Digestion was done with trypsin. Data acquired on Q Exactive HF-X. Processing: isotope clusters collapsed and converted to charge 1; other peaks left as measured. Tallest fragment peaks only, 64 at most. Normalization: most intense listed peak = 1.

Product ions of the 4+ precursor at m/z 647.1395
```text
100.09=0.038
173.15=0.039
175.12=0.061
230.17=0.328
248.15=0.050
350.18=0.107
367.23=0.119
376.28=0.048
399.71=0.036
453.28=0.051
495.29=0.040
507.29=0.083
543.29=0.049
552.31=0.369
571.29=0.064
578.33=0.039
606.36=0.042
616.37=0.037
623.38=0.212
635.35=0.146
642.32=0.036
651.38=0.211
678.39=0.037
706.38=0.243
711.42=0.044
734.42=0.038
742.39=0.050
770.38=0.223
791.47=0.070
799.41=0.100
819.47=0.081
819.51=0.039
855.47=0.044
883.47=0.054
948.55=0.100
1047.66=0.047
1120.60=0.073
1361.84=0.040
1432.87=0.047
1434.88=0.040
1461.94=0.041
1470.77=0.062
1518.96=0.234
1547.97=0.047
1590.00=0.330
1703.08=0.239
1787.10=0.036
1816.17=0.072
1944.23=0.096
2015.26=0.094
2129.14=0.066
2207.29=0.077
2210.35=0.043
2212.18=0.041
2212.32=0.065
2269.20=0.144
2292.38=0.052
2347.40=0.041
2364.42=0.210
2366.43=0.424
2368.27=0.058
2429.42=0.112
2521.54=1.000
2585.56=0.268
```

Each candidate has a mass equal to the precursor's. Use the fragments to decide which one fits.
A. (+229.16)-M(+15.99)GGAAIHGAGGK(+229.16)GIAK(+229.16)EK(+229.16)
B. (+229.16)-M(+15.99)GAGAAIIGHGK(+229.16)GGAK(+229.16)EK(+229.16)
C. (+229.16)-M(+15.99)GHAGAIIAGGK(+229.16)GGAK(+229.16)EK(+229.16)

Option C, (+229.16)-M(+15.99)GHAGAIIAGGK(+229.16)GGAK(+229.16)EK(+229.16). Number of matched b and y ions: 3 for A, 3 for B and 14 for C.

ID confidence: 99%
Ion assignments:
  230.17 cleaved tag
  350.18 b5^2+
  376.28 y1
  507.29 b3-CH4SO
  543.29 a3
  571.29 b3
  578.33 b4-CH4SO
  635.35 b5-CH4SO
  642.32 b4
  706.38 b6-CH4SO
  742.39 a6
  770.38 b6
  819.47 b7-CH4SO
  855.47 a7
  883.47 b7
  1047.66 y6
  1461.94 y8
  1518.96 y9
  1590.00 y10
  1703.08 y11
  1816.17 y12
  1944.23 y14
  2015.26 y15
  2585.56 precursor